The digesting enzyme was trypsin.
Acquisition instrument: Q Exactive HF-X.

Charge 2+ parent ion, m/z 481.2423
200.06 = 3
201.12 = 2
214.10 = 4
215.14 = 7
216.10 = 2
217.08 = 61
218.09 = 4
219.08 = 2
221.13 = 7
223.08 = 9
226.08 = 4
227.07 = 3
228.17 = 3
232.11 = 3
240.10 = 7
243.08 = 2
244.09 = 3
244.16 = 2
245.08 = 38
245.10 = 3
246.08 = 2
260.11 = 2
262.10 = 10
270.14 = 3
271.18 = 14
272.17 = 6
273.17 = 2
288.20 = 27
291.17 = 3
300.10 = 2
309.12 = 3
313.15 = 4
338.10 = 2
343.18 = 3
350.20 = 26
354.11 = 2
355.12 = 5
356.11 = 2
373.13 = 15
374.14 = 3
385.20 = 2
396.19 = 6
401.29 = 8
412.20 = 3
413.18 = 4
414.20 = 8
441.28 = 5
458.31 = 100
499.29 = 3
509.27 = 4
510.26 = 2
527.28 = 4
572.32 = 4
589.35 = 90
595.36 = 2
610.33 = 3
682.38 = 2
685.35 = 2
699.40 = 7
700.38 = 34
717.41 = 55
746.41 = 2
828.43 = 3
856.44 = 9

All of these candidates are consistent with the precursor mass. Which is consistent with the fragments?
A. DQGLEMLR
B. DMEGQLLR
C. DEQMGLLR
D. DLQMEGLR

Best fit: C
Matching b and y ions: 3 for A, 2 for B, 7 for C and 1 for D.

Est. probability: 99%
Marked peaks:
y2: 288.20
y3: 401.29
y4: 458.31
y5: 589.35
y6: 717.41
b2: 245.08
b3: 373.13
y2-NH3: 271.18
y4-NH3: 441.28
y5-NH3: 572.32
y6-NH3: 700.38
y7-H2O: 828.43
b2-H2O: 227.07
b3-H2O: 355.12
b3-NH3: 356.11
a2: 217.08